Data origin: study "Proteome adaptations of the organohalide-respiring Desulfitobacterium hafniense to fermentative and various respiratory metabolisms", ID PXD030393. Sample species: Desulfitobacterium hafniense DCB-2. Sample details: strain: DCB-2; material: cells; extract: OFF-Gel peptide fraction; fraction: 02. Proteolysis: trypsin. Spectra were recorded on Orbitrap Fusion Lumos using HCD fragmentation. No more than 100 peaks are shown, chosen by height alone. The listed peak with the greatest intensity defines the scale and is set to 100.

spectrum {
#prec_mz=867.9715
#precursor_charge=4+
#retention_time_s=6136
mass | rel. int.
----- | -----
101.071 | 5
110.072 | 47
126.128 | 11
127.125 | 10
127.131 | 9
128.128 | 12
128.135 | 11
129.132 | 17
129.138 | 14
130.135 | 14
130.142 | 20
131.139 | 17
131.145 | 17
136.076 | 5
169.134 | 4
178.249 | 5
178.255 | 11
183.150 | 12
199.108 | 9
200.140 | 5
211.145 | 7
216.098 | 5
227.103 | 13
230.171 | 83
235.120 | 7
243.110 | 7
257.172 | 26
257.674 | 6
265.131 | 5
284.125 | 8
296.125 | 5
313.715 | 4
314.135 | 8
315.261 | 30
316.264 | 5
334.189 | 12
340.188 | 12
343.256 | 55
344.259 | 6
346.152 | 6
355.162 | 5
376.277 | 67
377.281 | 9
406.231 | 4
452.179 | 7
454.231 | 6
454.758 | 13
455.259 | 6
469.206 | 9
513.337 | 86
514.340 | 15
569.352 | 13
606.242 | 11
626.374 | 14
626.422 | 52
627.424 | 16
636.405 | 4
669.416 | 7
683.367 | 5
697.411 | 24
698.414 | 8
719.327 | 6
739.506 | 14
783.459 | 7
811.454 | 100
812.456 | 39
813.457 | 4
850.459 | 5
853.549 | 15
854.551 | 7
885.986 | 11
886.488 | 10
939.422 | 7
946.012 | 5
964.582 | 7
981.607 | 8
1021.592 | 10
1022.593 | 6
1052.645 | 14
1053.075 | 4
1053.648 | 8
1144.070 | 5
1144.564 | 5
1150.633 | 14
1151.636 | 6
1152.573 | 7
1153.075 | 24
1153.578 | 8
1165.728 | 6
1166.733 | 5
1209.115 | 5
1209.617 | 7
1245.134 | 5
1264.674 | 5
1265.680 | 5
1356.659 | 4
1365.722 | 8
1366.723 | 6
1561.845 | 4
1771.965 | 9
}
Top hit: [+229.1629]-IPEGANPLENTPVHPESYELAQNILHK[+229.1629] (prob. 99%)
Elemental formula: C150[13C]8H248N38[15N]2O47
Error: +3.3 ppm
Explained intensity: 89%
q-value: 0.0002
Measured neutral mass: 3467.857 Da
Interpreted peaks:
101.071 → immonium Q
110.072 → immonium H
126.128 → tag reporter
127.125 → tag reporter
127.131 → tag reporter
128.128 → tag reporter
128.135 → tag reporter
129.132 → tag reporter
129.138 → tag reporter
130.135 → tag reporter
130.142 → tag reporter
131.139 → tag reporter
131.145 → tag reporter
136.076 → immonium Y
183.150 → PL-CO internal
199.108 → TP internal
211.145 → PL internal
216.098 → NT internal
227.103 → PE internal
230.171 → intact tag
235.120 → HP internal
243.110 → QN internal
257.172 → y2^2
257.674 → y2^2 iso1
284.125 → PEG internal
296.125 → PES-H2O internal
313.715 → y3^2
314.135 → PES internal
315.261 → a1
316.264 → a1 iso1
334.189 → PVH internal
340.188 → PLE internal
343.256 → b1
344.259 → b1 iso1
355.162 → PEGA internal
376.277 → y1
377.281 → y1 iso1
454.231 → NPLE internal
469.206 → PEGAN internal
513.337 → y2
514.340 → y2 iso1
569.352 → b3
606.242 → PESYE internal
626.374 → b4
626.422 → y3
627.424 → y3 iso1
669.416 → a5
697.411 → b5
698.414 → b5 iso1
719.327 → PESYEL internal
739.506 → y4
783.459 → a6
811.454 → b6
812.456 → b6 iso1
813.457 → b6 iso2
853.549 → y5
854.551 → y5 iso1
885.986 → y13^2
886.488 → y13^2 iso1
964.582 → y6-NH3
981.607 → y6
1021.592 → b8
1022.593 → b8 iso1
1052.645 → y7
1053.648 → y7 iso1
1144.070 → b19-NH3^2
1144.564 → b19-NH3^2 iso1
1150.633 → b9
1151.636 → b9 iso1
1152.573 → b19^2
1165.728 → y8
1166.733 → y8 iso1
1209.115 → b20^2
1209.617 → b20^2 iso1
1264.674 → b10
1265.680 → b10 iso1
1365.722 → b11
1366.723 → b11 iso1
1561.845 → b13